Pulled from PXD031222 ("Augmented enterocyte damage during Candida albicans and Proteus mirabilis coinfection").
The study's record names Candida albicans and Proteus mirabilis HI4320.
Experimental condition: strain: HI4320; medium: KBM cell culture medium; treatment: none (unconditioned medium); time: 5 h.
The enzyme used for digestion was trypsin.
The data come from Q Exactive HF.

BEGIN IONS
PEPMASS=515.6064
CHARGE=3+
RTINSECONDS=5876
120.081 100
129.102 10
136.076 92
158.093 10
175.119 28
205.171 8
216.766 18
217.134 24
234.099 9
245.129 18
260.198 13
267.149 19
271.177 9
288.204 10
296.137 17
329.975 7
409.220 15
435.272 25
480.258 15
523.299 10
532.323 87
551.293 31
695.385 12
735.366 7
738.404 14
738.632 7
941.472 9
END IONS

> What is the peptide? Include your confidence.
GTHLAAPAMYPFLR
Conf.: confident, 99%

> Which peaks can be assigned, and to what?
imm F at 120.081, imm Y at 136.076, y1-NH3 at 158.093, y1 at 175.119, internal PF-CO at 217.134, internal PF at 245.129, b6-H2O(2+) at 267.149, y2-NH3 at 271.177, y2 at 288.204, b3 at 296.137, b4 at 409.220, y3 at 435.272, b5 at 480.258, a6 at 523.299, y4 at 532.323, b6 at 551.293, y5 at 695.385

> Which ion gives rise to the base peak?
The identity of the m/z 120.081 peak is imm F: the immonium ion of phenylalanine.